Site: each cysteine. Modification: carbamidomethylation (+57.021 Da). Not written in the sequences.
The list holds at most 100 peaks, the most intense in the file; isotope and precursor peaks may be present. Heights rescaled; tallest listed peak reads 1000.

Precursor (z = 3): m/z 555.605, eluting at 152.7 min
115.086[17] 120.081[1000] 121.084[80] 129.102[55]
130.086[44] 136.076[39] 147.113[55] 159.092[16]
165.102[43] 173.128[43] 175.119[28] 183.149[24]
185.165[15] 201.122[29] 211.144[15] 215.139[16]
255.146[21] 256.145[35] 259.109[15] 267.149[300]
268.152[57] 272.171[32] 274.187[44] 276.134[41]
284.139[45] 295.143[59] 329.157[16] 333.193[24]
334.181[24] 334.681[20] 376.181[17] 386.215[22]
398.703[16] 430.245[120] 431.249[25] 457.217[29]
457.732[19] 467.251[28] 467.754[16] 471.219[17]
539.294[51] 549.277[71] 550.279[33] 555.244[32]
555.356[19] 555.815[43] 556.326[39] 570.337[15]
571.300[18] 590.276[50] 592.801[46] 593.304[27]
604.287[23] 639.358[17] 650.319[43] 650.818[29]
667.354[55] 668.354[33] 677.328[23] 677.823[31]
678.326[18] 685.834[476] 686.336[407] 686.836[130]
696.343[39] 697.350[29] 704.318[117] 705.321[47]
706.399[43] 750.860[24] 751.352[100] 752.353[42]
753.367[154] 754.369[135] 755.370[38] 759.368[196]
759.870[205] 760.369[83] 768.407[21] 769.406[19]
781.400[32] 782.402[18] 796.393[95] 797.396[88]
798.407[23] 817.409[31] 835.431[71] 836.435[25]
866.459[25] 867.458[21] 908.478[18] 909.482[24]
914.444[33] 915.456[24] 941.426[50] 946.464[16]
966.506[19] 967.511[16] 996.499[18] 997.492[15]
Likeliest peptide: FFADRNPLNCPWK (high)
Modified residues: only the fixed ones
Formula: C77H109N21O19S
Cleavages seen: 11 of 12
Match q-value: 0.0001
Neutral mass: 1663.793 Da
Order not shown by the fragments: R5-N6
Assignments:
- 120.08: F immonium
- 685.83: y11^2+
- 686.34: y11^2+ iso1
- 267.15: a2
- 759.87: y12^2+ iso1
- 759.37: y12^2+
- 686.84: y11^2+ iso2
- 430.25: y3
- 704.32: y5
- 751.35: b6
- 760.37: y12^2+ iso2
- 121.08: F immonium iso1
- 295.14: b2
- 268.15: a2 iso1
- 129.10: y1-H2O
- 147.11: y1
- 590.28: y4
- 705.32: y5 iso1
- 592.80: y9^2+
- 284.14: internal PW
- 130.09: y1-NH3
- 650.32: y10^2+
- 752.35: b6 iso1
- 256.15: internal PW-CO
- 914.44: y7
- 817.41: y6
- 457.22: internal ADRN
- 650.82: y10^2+ iso1
- 593.30: y9^2+ iso1
- 431.25: y3 iso1
- 183.15: internal PL-CO
- 333.19: y2
- 677.33: y11-NH3^2+
- 457.73: y7^2+
- 376.18: b6^2+
- 159.09: W immonium
- 211.14: internal PL

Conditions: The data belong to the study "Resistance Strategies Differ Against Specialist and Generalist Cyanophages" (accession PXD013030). Sample conditions: organism: Synechococcus; treatment: cyanophage infection. For digestion, trypsin was used. Instrument = Q Exactive; fragmentation = HCD.